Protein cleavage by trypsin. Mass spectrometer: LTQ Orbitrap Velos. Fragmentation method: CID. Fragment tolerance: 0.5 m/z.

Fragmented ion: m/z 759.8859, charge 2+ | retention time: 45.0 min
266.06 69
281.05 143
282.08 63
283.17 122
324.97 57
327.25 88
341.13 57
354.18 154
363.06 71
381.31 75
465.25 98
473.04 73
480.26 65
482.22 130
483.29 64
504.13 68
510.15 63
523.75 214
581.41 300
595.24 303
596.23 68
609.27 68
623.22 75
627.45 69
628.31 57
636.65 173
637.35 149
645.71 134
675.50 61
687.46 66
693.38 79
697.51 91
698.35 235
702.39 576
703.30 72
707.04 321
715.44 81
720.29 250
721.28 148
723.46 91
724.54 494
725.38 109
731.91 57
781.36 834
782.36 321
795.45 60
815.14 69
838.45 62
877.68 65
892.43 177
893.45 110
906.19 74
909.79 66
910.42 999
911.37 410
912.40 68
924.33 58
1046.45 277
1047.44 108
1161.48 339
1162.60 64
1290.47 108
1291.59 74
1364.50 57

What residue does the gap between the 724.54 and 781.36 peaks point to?
gap=56.82; residue=glycine (G); residue mass=57.02

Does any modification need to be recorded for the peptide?
Yes, the peptide is modified: a heavy SILAC label on K5 and a heavy SILAC label on K14.

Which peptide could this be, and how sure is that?
#1 DLEDK(+8)EGEIQAGAK(+8): very strong

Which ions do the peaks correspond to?
283.17 y3 +GAK(+8), 354.18 y4 +A, 482.22 y5 +Q, 595.24 y6 +I, 724.54 y7 +E, 781.36 y8 +G, 910.42 y9 +E, 1046.45 y10 +K(+8), 523.75 y10++, 1161.48 y11 +D, 581.41 y11++, 1290.47 y12 +E, 645.71 y12++, 702.39 y13++ +L, 473.04 b4, 609.27 b5 +K(+8), 795.45 b7 +EG, 924.33 b8 +E, 1364.50 b13, 266.06 y3-NH3, 465.25 y5-NH3, 892.43 y9-H2O, 341.13 b3-NH3, 720.29 b6-H2O, 596.23 y6 M+1, 725.38 y7 M+1, 782.36 y8 M+1, 893.45 y9-H2O M+1, 911.37 y9 M+1, 1047.44 y10 M+1, 1162.60 y11 M+1, 1291.59 y12 M+1